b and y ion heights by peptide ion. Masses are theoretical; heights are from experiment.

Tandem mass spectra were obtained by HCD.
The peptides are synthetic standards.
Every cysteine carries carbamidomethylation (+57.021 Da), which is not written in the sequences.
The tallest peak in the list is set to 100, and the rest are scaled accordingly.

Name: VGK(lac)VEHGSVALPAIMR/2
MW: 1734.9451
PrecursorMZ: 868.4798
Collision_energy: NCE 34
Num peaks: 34
157.097 1 b2+
175.119 16 y1+
306.159 6 y2+
357.213 66 b3+
419.243 3 y3+
456.282 8 b4+
490.281 2 y4+
575.317 1 b11++
576.321 25 y11++
585.324 6 b5+
587.333 43 y5+
640.843 5 y12++
690.377 7 y13++
700.417 13 y6+
722.383 17 b6+
771.455 29 y7+
779.405 8 b7+
781.424 1 b15++
790.435 8 y14++
818.946 10 y15++
866.437 9 b8+
870.523 17 y8+
957.555 28 y9+
965.505 6 b9+
1014.576 100 y10+
1036.542 16 b10+
1149.626 15 b11+
1151.635 61 y11+
1246.679 1 b12+
1280.678 45 y12+
1317.716 4 b13+
1379.746 12 y13+
1430.800 2 b14+
1561.841 2 b15+

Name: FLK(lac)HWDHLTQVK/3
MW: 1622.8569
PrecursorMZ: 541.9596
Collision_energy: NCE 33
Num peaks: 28
147.113 37 y1+
246.181 27 y2+
261.160 14 b2+
363.219 18 y6++
374.240 9 y3+
420.732 4 y7++
450.224 5 b6++
461.276 24 b3+
475.287 44 y4+
513.772 16 y8++
518.754 23 b7++
575.296 12 b8++
582.301 84 y9++
588.372 32 y5+
598.335 6 b4+
625.819 14 b9++
682.359 100 y10++
689.849 13 b10++
725.430 27 y6+
738.902 35 y11++
784.414 3 b5+
840.457 26 y7+
899.441 15 b6+
1026.537 48 y8+
1036.500 11 b7+
1149.584 2 b8+
1163.596 13 y9+
1250.632 2 b9+

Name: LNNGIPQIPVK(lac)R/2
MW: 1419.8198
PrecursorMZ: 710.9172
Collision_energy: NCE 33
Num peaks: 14
175.119 8 y1+
228.134 6 b2+
342.177 2 b3+
375.235 1 y2+
399.199 12 b4+
455.279 2 y7++
512.283 1 b5+
571.356 13 y4+
684.440 3 y5+
812.499 2 y6+
909.552 100 y7+
1022.636 1 y8+
1079.657 3 y9+
1193.700 2 y10+

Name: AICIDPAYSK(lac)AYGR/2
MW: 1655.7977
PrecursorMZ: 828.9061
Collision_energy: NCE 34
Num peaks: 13
175.119 4 y1+
185.128 6 b2+
232.140 3 y2+
395.204 3 y3+
466.241 4 y4+
542.775 4 y9++
666.357 3 y5+
753.389 10 y6+
916.452 9 y7+
987.489 5 y8+
1084.542 100 y9+
1199.569 31 y10+
1312.653 13 y11+

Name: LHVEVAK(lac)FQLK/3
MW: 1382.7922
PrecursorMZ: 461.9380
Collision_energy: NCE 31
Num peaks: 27
147.113 33 y1+
240.134 4 b4++
251.150 53 b2+
260.197 43 y2+
268.166 10 y4++
289.668 1 b5++
325.187 1 b6++
350.219 40 b3+
368.224 14 y5++
388.255 18 y3+
403.742 6 y6++
425.245 5 b7++
453.276 3 y7++
479.261 67 b4+
498.779 1 b8++
535.324 100 y4+
562.809 1 b9++
578.330 56 b5+
649.367 38 b6+
735.440 58 y5+
806.477 23 y6+
849.483 11 b7+
905.545 2 y7+
996.551 2 b8+
1034.588 1 y8+
1124.610 1 b9+
1133.656 1 y9+

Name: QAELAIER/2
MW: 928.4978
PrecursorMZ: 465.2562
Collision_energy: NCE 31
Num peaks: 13
175.119 57 y1+
200.103 12 b2+
244.645 2 y4++
301.187 4 y5++
304.162 26 y2+
329.146 11 b3+
417.246 45 y3+
488.283 100 y4+
513.267 1 b5+
601.367 34 y5+
626.351 1 b6+
730.409 47 y6+
801.446 9 y7+